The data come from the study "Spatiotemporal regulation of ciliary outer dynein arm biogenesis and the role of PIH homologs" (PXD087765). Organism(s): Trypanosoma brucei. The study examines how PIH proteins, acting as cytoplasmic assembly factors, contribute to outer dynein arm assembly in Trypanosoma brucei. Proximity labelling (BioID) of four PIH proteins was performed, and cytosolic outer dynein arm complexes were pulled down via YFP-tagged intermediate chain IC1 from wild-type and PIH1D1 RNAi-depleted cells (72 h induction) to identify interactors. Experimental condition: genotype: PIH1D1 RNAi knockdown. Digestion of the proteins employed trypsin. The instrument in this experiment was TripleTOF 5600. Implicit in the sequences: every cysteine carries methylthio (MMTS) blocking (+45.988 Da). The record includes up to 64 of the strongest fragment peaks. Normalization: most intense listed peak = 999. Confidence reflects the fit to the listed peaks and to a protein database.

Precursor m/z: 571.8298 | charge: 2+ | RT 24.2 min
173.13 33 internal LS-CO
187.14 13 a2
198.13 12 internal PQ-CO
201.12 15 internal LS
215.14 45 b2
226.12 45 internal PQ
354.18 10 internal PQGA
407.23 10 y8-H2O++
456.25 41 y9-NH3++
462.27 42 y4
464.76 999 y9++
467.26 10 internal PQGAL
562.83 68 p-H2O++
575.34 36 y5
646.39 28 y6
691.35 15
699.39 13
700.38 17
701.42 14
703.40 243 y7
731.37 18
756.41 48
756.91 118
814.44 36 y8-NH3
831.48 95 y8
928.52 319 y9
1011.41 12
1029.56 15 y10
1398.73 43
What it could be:
1) LTPQGALSTVR - near certain
Theoretical neutral mass: 1141.6455 Da; Precursor error: -0.4 ppm; Share of listed intensity explained: 88%; Cleavages seen: 7 of 10; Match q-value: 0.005; Precursor neutral mass: 1141.645 Da